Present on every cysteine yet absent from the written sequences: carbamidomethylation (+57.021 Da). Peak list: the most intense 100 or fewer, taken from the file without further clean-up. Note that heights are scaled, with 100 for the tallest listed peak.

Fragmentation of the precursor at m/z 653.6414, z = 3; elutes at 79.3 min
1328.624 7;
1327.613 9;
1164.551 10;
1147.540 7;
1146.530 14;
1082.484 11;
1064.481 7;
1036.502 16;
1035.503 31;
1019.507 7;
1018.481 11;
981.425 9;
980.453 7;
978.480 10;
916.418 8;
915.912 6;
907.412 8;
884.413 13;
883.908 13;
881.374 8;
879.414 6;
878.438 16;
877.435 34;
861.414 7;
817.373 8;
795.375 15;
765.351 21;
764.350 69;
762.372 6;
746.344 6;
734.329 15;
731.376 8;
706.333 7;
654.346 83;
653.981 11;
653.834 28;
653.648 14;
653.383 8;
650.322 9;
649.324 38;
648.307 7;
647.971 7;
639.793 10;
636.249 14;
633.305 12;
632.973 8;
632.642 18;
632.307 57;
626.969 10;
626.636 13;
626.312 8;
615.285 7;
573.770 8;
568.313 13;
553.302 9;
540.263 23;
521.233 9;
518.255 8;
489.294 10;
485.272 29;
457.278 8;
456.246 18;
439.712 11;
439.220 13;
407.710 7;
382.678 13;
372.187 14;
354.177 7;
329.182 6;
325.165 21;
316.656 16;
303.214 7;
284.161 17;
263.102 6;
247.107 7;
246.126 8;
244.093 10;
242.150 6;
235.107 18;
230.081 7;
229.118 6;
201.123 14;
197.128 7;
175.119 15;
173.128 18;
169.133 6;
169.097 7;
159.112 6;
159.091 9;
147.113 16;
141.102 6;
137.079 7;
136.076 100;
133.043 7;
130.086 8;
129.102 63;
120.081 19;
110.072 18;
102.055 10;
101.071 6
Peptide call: KGADIM(+15.99)YT(+27.99)GTLDCWRK (prob. 0.90)
Modifications: oxidation on M6 and formylation on T8
Formula: C84H131N23O27S2
Monoisotopic mass: 1957.9026 Da
Precursor error: -0.1 ppm
Backbone bonds with an ion: 13 of 15
Source protein: ADP/ATP translocase 1 (Slc25a4, P48962)
Location: 245-260
Stretches of unproven order: G2-D4
Identified fragments: b3-H2O++ 120.08, y1-H2O 129.10, y1-NH3 130.09, imm. C(cam) 133.04, imm. Y 136.08, imm. Y iso1 137.08, y1 147.11, imm. W 159.09, b2-NH3 169.10, int(DI-CO) 201.12, int(DI) 229.12, int(GAD) 244.09, y2 303.21, b6++ 316.66, y4++ 325.17, b4-H2O 354.18, b4 372.19, y5++ 382.68, y6++ 439.22, a5 457.28, b5 485.27, y3 489.29, y8++ 518.26, y9-H2O++ 573.77, b6-NH3 615.29, b6 632.31, b6 iso1 633.31, precursor-NH3+++ 647.97, precursor-NH3+++ iso1 648.31, y4 649.32, y4 iso1 650.32, b7-CH4SO 731.38, y5-H2O 746.34, y5 764.35, y5 iso1 765.35, b7 795.38, y6 877.44, y6 iso1 878.44, y15-CH4SO++ 883.91, y15-CH4SO++ iso1 884.41, y15++ 915.91, y15++ iso1 916.42, y7 978.48, b9 981.43, y8-NH3 1018.48, y8 1035.50, y8 iso1 1036.50, b10-H2O 1064.48, b10 1082.48, y9-H2O 1146.53, y9-H2O iso1 1147.54, y9 1164.55, y10 1327.61, y10 iso1 1328.62

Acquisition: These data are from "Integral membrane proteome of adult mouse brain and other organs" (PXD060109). In terms of species, the sample is from Mus musculus. Digestion of the proteins employed trypsin.